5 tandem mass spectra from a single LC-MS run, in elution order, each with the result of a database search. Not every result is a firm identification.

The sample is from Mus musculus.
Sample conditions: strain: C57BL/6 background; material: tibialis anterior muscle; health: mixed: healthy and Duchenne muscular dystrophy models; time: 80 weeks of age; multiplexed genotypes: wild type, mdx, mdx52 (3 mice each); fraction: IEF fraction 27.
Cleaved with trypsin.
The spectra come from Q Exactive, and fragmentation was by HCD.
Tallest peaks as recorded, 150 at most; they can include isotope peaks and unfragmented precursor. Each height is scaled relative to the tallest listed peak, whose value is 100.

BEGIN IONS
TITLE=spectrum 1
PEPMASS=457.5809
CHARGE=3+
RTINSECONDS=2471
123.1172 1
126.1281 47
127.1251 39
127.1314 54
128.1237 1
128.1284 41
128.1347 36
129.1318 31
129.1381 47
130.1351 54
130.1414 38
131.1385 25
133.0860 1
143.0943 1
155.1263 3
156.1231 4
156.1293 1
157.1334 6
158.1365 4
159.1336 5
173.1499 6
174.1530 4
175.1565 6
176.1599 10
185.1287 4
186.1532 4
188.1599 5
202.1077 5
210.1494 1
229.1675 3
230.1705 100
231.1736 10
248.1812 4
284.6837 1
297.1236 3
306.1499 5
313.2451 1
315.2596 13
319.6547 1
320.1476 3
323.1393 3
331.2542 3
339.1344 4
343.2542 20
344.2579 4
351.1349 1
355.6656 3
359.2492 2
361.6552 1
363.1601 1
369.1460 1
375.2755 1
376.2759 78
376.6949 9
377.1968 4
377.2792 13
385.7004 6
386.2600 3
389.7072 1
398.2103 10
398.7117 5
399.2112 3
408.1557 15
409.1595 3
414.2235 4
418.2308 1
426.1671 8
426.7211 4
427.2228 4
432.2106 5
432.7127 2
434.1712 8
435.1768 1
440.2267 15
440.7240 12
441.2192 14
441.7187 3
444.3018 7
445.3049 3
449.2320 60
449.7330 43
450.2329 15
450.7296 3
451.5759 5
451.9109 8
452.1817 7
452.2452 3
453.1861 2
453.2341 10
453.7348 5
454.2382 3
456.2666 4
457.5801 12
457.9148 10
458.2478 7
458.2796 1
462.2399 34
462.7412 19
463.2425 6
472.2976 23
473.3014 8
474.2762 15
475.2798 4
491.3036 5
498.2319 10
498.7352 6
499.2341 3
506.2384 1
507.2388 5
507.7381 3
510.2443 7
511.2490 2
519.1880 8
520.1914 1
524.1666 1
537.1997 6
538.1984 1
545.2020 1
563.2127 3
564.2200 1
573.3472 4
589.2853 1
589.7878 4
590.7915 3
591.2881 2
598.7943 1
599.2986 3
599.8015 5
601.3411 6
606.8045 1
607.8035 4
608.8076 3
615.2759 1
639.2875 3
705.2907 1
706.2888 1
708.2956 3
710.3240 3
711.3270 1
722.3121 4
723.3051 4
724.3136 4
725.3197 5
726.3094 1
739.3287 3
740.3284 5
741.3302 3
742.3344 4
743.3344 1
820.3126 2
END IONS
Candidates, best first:
1) (+229.16)-IEEALGDK(+229.16) and a calcium ion in place of two protons (+37.947 Da), position not fixed by the fragments (confidence 90%)
Fragment ions: 126.13 = tag reporter, 127.13 = tag reporter, 127.13 = tag reporter, 128.12 = tag reporter, 128.13 = tag reporter, 128.13 = tag reporter, 129.13 = tag reporter, 129.14 = tag reporter, 130.14 = tag reporter, 130.14 = tag reporter, 131.14 = tag reporter, 230.17 = intact tag, 231.17 = intact tag isotope, 315.26 = a(1), 343.25 = b(1), 344.26 = b(1) isotope, 359.25 = y(1)-NH3, 376.28 = y(1), 377.28 = y(1) isotope, 451.58 = prec-H2O+++, 451.91 = prec-H2O+++ isotope, 452.25 = prec-H2O+++ 2nd isotope, 457.58 = prec+++, 457.91 = prec+++ isotope, 458.25 = prec+++ 2nd isotope, 474.28 = y(2)-NH3, 475.28 = y(2)-NH3 isotope, 491.30 = y(2), 510.24 = b(2), 511.25 = b(2) isotope, 639.29 = b(3), 710.32 = b(4), 711.33 = b(4) isotope

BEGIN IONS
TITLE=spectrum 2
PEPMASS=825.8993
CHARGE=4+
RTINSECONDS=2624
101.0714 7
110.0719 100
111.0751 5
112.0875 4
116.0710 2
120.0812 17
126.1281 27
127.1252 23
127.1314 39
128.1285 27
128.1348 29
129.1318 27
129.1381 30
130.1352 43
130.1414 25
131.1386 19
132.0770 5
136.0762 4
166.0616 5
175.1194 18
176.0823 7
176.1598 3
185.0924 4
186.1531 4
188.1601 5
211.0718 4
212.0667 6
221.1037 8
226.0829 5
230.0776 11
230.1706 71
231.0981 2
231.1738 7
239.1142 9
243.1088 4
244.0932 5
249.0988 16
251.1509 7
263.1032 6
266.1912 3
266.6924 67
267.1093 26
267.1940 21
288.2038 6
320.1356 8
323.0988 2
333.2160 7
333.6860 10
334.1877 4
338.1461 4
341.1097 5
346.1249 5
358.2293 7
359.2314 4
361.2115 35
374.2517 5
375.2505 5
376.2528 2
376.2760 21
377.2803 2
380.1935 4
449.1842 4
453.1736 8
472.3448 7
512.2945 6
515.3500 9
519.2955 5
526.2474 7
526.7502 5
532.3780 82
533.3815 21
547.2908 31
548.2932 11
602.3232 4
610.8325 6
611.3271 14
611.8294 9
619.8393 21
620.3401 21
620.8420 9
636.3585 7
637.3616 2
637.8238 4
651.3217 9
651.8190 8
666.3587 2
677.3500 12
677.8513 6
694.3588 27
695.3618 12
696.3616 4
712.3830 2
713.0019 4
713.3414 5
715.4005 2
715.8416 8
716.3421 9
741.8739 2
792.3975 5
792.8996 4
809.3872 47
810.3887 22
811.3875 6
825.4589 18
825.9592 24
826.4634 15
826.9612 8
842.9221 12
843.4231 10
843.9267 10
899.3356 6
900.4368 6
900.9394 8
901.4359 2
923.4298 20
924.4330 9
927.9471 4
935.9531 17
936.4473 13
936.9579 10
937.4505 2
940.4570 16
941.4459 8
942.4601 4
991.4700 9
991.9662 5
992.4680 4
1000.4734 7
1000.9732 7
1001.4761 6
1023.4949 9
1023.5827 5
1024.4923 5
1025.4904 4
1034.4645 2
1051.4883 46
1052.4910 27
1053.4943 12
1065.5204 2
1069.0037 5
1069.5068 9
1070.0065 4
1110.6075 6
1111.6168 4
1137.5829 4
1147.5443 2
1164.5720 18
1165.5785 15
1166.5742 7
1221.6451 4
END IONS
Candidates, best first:
1) (+229.16)-MWFDNQIHEADTTEDQSGATFDK(+229.16)R (confidence 99%)
Fragment ions: 101.07 = Q immonium, 110.07 = H immonium, 111.08 = H immonium isotope, 112.09 = R-NH3 immonium, 120.08 = F immonium, 126.13 = tag reporter, 127.13 = tag reporter, 127.13 = tag reporter, 128.13 = tag reporter, 128.13 = tag reporter, 129.13 = tag reporter, 129.14 = tag reporter, 130.14 = tag reporter, 130.14 = tag reporter, 131.14 = tag reporter, 175.12 = y(1), 230.08 = DN internal, 230.17 = intact tag, 231.10 = TE internal, 231.17 = intact tag isotope, 239.11 = HE-CO internal, 243.11 = NQ internal, 244.09 = DQ internal, 249.10 = HE-H2O internal, 251.15 = IH internal, 263.10 = FD internal, 266.69 = y(2)++, 267.11 = HE internal, 267.19 = y(2)++ isotope, 320.14 = HEA-H2O internal, 333.22 = a(1), 338.15 = HEA internal, 346.12 = TED internal, 361.21 = b(1), 380.19 = IHE internal, 449.18 = WFD internal, 453.17 = HEAD internal, 512.29 = y(7)++, 515.35 = y(2)-NH3, 519.30 = a(2), 532.38 = y(2), 533.38 = y(2) isotope, 547.29 = b(2), 548.29 = b(2) isotope, 610.83 = y(9)-H2O++, 611.33 = y(9)-NH3++, 611.83 = y(9)-NH3++ isotope, 619.84 = y(9)++, 620.34 = y(9)++ isotope, 620.84 = y(9)++ 2nd isotope, 651.32 = b(8)++, 651.82 = b(8)++ isotope, 666.36 = a(3), 677.35 = y(10)++, 677.85 = y(10)++ isotope, 694.36 = b(3), 695.36 = b(3) isotope, 696.36 = b(3) 2nd isotope, 713.00 = y(17)+++, 713.34 = y(17)+++ isotope, 715.84 = b(9)++, 716.34 = b(9)++ isotope, 741.87 = y(11)++, 792.40 = y(12)++, 792.90 = y(12)++ isotope, 809.39 = b(4), 810.39 = b(4) isotope, 811.39 = b(4) 2nd isotope, 842.92 = y(13)++, 843.42 = y(13)++ isotope, 843.93 = y(13)++ 2nd isotope, 900.44 = y(14)++, 900.94 = y(14)++ isotope, 901.44 = y(14)++ 2nd isotope, 923.43 = b(5), 924.43 = b(5) isotope, 935.95 = y(15)++, 936.45 = y(15)++ isotope, 991.47 = y(16)-H2O++, 991.97 = y(16)-H2O++ isotope, 992.47 = y(16)-H2O++ 2nd isotope, 1000.47 = y(16)++, 1000.97 = y(16)++ isotope, 1001.48 = y(16)++ 2nd isotope, 1023.49 = a(6), 1023.58 = y(7), 1024.49 = a(6) isotope, 1025.49 = a(6) 2nd isotope, 1034.46 = b(6)-NH3, 1051.49 = b(6), 1052.49 = b(6) isotope, 1053.49 = b(6) 2nd isotope, 1069.00 = y(17)++, 1069.51 = y(17)++ isotope, 1070.01 = y(17)++ 2nd isotope, 1110.61 = y(8), 1111.62 = y(8) isotope, 1147.54 = b(7)-NH3, 1164.57 = b(7), 1165.58 = b(7) isotope, 1166.57 = b(7) 2nd isotope, 1221.65 = y(9)-NH3

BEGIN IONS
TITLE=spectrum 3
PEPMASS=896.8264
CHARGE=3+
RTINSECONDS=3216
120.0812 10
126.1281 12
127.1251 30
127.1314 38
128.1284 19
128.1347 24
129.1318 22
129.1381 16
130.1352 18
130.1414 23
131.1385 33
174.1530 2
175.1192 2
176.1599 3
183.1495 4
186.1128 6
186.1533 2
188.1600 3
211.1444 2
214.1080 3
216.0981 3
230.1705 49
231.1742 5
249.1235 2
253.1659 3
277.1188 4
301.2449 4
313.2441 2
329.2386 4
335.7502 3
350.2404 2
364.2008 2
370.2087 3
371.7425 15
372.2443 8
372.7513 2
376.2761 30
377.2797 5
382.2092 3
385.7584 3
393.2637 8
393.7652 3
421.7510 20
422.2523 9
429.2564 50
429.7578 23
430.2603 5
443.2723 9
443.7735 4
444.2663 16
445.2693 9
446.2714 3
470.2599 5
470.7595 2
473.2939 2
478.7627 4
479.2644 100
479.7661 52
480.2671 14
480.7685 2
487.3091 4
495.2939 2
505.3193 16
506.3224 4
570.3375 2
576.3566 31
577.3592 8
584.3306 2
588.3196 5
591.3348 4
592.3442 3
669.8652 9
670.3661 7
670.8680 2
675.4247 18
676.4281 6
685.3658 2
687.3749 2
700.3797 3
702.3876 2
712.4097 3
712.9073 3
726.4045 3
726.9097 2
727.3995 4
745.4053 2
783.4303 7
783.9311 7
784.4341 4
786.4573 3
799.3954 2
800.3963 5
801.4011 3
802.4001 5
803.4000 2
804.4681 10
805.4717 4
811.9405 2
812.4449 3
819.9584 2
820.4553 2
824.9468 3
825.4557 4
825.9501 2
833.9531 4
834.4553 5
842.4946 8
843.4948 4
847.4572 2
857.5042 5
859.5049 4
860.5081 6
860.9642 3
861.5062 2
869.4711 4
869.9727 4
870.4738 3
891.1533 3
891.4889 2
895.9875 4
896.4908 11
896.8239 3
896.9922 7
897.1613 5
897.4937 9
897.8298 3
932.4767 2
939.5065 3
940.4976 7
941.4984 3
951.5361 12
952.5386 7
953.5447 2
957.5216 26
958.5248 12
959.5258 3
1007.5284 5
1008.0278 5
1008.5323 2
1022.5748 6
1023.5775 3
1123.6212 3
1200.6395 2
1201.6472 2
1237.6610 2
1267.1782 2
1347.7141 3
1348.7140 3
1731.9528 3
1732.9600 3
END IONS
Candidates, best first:
1) (+229.16)-LRK(+100.02)DDPIGNLNTAFEVAEK(+229.16) (confidence 80%)
2) something else (confidence 20%)
Fragment ions: 120.08 = F immonium, 126.13 = tag reporter, 127.13 = tag reporter, 127.13 = tag reporter, 128.13 = tag reporter, 128.13 = tag reporter, 129.13 = tag reporter, 129.14 = tag reporter, 130.14 = tag reporter, 130.14 = tag reporter, 131.14 = tag reporter, 183.15 = PI-CO internal, 211.14 = PI internal, 216.10 = NT internal, 230.17 = intact tag, 231.17 = intact tag isotope, 249.12 = FE-CO internal, 253.17 = y(2)++, 277.12 = FE internal, 376.28 = y(1), 377.28 = y(1) isotope, 382.21 = PIGN internal, 421.75 = b(4)++, 422.25 = b(4)++ isotope, 470.26 = b(5)-H2O++, 470.76 = b(5)-H2O++ isotope, 479.26 = b(5)++, 479.77 = b(5)++ isotope, 480.27 = b(5)++ 2nd isotope, 480.77 = b(5)++ 3rd isotope, 487.31 = y(2)-H2O, 495.29 = PIGNL internal, 505.32 = y(2), 506.32 = y(2) isotope, 576.36 = y(3), 577.36 = y(3) isotope, 584.33 = b(7)++, 669.87 = b(9)++, 670.37 = b(9)++ isotope, 670.87 = b(9)++ 2nd isotope, 675.42 = y(4), 676.43 = y(4) isotope, 726.40 = b(10)++, 726.91 = b(10)++ isotope, 783.43 = b(11)++, 783.93 = b(11)++ isotope, 784.43 = b(11)++ 2nd isotope, 786.46 = y(5)-H2O, 804.47 = y(5), 805.47 = y(5) isotope, 824.95 = b(12)-H2O++, 825.46 = b(12)-H2O++ isotope, 825.95 = b(12)-H2O++ 2nd isotope, 833.95 = b(12)++, 834.46 = b(12)++ isotope, 842.49 = b(4), 843.49 = b(4) isotope, 860.96 = b(13)-NH3++, 869.47 = b(13)++, 869.97 = b(13)++ isotope, 870.47 = b(13)++ 2nd isotope, 891.15 = prec-NH3+++, 891.49 = prec-NH3+++ isotope, 896.82 = prec+++, 897.16 = prec+++ isotope, 897.49 = prec+++ 2nd isotope, 897.83 = prec+++ 3rd isotope, 939.51 = b(5)-H2O, 940.50 = b(5)-NH3, 941.50 = b(5)-NH3 isotope, 951.54 = y(6), 952.54 = y(6) isotope, 953.54 = y(6) 2nd isotope, 957.52 = b(5), 958.52 = b(5) isotope, 959.53 = b(5) 2nd isotope, 1007.53 = b(15)++, 1008.03 = b(15)++ isotope, 1008.53 = b(15)++ 2nd isotope, 1022.57 = y(7), 1023.58 = y(7) isotope, 1123.62 = y(8), 1237.66 = y(9), 1731.95 = y(14), 1732.96 = y(14) isotope

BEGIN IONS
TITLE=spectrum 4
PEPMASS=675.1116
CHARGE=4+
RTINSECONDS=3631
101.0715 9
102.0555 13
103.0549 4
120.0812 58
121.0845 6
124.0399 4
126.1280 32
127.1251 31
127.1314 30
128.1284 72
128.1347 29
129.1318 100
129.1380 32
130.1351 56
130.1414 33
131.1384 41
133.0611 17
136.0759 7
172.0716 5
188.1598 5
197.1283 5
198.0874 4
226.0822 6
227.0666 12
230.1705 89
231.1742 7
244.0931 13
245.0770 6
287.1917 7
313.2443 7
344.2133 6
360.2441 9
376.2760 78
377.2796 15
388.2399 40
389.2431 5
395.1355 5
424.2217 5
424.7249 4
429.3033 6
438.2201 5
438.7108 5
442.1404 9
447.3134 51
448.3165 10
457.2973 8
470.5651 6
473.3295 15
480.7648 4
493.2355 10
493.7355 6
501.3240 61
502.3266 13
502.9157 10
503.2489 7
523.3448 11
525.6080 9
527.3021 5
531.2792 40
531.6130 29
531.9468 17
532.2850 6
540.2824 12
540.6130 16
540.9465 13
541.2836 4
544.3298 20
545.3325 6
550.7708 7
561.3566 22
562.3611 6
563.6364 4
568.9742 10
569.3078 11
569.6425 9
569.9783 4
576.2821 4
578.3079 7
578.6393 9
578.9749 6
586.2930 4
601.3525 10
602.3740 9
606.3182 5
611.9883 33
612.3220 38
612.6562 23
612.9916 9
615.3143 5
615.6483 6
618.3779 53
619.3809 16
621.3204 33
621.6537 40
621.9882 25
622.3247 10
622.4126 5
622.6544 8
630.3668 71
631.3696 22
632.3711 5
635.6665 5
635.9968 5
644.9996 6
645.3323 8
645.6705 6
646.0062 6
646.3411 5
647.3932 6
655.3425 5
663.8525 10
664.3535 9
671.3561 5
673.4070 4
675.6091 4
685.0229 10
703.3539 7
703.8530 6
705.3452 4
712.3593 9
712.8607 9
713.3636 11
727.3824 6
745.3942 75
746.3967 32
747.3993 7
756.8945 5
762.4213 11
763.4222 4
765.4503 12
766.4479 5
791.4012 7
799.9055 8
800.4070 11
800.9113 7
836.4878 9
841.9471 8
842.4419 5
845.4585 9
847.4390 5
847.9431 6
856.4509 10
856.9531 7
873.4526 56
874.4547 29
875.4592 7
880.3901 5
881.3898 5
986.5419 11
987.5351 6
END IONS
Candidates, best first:
1) (+229.16)-GTLEDQIISANPLLEAFGNAK(+229.16) + a calcium ion in place of two protons (+37.947 Da) (site open) (confidence 90%)
Fragment ions: 101.07 = Q immonium, 102.06 = E immonium, 120.08 = F immonium, 121.08 = F immonium isotope, 126.13 = tag reporter, 127.13 = tag reporter, 127.13 = tag reporter, 128.13 = tag reporter, 128.13 = tag reporter, 129.13 = tag reporter, 129.14 = tag reporter, 130.14 = tag reporter, 130.14 = tag reporter, 131.14 = tag reporter, 172.07 = GN internal, 227.07 = ED-H2O internal, 230.17 = intact tag, 231.17 = intact tag isotope, 244.09 = DQ internal, 245.08 = ED internal, 287.19 = b(1), 360.24 = a(2), 376.28 = y(1), 377.28 = y(1) isotope, 388.24 = b(2), 389.24 = b(2) isotope, 429.30 = y(2)-H2O, 447.31 = y(2), 448.32 = y(2) isotope, 473.33 = a(3), 493.24 = y(7)-H2O++, 493.74 = y(7)-H2O++ isotope, 501.32 = b(3), 502.33 = b(3) isotope, 544.33 = y(3)-NH3, 545.33 = y(3)-NH3 isotope, 561.36 = y(3), 562.36 = y(3) isotope, 601.35 = y(4)-NH3, 602.37 = a(4), 606.32 = y(9)-H2O++, 618.38 = y(4), 619.38 = y(4) isotope, 630.37 = b(4), 631.37 = b(4) isotope, 632.37 = b(4) 2nd isotope, 655.34 = y(10)-NH3++, 663.85 = y(10)++, 664.35 = y(10)++ isotope, 712.36 = y(11)-NH3++, 712.86 = y(11)-NH3++ isotope, 713.36 = y(11)-NH3++ 2nd isotope, 727.38 = b(5)-H2O, 745.39 = b(5), 746.40 = b(5) isotope, 747.40 = b(5) 2nd isotope, 765.45 = y(5), 766.45 = y(5) isotope, 791.40 = y(13)-NH3++, 799.91 = y(13)++, 800.41 = y(13)++ isotope, 800.91 = y(13)++ 2nd isotope, 836.49 = y(6), 845.46 = a(6), 847.44 = y(14)-H2O++, 847.94 = y(14)-H2O++ isotope, 856.45 = y(14)++, 856.95 = y(14)++ isotope, 873.45 = b(6), 874.45 = b(6) isotope, 875.46 = b(6) 2nd isotope, 986.54 = b(7)

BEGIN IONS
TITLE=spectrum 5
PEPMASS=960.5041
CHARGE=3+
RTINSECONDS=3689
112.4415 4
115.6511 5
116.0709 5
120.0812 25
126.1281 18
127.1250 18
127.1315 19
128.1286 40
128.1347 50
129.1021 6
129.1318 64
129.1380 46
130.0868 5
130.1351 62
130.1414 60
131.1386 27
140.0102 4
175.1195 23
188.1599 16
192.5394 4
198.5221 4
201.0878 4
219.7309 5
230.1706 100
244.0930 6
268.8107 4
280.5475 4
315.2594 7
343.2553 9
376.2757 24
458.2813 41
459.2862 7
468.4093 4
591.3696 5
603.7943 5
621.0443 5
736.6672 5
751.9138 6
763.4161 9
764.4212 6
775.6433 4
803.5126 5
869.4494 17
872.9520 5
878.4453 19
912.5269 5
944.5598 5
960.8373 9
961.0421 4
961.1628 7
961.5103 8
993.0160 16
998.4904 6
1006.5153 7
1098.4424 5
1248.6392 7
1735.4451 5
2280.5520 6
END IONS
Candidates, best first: unknown